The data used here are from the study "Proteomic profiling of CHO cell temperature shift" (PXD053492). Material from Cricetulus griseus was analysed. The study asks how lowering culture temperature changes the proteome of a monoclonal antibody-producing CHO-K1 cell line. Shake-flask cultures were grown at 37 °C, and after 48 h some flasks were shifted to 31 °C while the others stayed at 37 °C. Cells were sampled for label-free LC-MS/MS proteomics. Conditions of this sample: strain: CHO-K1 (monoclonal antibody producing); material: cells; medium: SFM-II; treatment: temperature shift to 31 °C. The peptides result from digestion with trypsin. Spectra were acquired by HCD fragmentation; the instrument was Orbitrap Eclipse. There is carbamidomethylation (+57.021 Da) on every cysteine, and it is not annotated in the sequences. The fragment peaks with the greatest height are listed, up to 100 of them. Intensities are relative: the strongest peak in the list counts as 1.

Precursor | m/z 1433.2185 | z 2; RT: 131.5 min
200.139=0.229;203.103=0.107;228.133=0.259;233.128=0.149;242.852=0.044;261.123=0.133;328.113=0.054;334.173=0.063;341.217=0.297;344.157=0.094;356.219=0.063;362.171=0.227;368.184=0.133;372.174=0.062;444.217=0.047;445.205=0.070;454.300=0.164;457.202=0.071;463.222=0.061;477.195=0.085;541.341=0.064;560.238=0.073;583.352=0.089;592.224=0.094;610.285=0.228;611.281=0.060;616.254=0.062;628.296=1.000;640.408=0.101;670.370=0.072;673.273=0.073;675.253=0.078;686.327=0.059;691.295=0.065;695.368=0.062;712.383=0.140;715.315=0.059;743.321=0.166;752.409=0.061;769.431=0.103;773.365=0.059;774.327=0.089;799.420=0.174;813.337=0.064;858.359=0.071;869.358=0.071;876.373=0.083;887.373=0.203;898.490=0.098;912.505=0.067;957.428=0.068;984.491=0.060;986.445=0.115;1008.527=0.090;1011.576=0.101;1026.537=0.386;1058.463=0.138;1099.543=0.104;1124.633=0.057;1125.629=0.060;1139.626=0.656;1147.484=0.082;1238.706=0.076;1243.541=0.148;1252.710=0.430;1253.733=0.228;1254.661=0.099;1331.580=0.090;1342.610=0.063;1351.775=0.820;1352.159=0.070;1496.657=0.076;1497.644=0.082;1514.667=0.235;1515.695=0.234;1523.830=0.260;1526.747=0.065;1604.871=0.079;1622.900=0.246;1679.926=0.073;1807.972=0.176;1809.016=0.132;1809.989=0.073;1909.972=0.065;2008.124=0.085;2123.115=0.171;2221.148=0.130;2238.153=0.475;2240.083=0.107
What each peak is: 368.18 y3 +TTF, 628.30 y5 +PY, 743.32 y6 +D, 858.36 y7 +D, 957.43 y8 +V, 1058.46 y9 +T, 1243.54 y11 +GQ, 1342.61 y12 +V, 1514.67 y14 +GD, 228.13 b2 +NI, 341.22 b3 +I, 454.30 b4 +L, 712.38 b6 +EE, 1026.54 b9 +GKE, 1139.63 b10 +I, 1252.71 b11 +L, 1351.78 b12 +V, 1523.83 b14 +GD, 1622.90 b15 +V, 1679.93 b16 +G, 1807.97 b17 +Q, 2123.12 b20 +TVD, 2238.15 b21 +D, 610.29 y5-H2O, 1496.66 y14-H2O, 1497.64 y14-NH3, 695.37 b6-NH3, 1008.53 b9-H2O, 1604.87 b15-H2O, 200.14 a2, 203.10 internal-TT, 233.13 internal-PY-CO, 261.12 internal-PY, 328.11 internal-DDP, 344.16 internal-PYT-H2O, 356.22 internal-ILE, 362.17 internal-PYT, 372.17 internal-LEE, 477.20 internal-DPYT
Matches:
* NIILEEGKEILVGDVGQTVDDPYTTF (99%)
Modified residues: none
Elemental formula: C128H201N29O45
Precursor mass error: -3.7 ppm
Backbone bonds with an ion: 17 of 25
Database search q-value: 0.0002
Protein's organism: Cricetulus griseus
Neutral mass: 2864.422 Da
Termini: one end was not made by the enzyme
Residues the ladder does not order: N1-I2, G7-E9, G13-D14, P22-Y23, T24-F26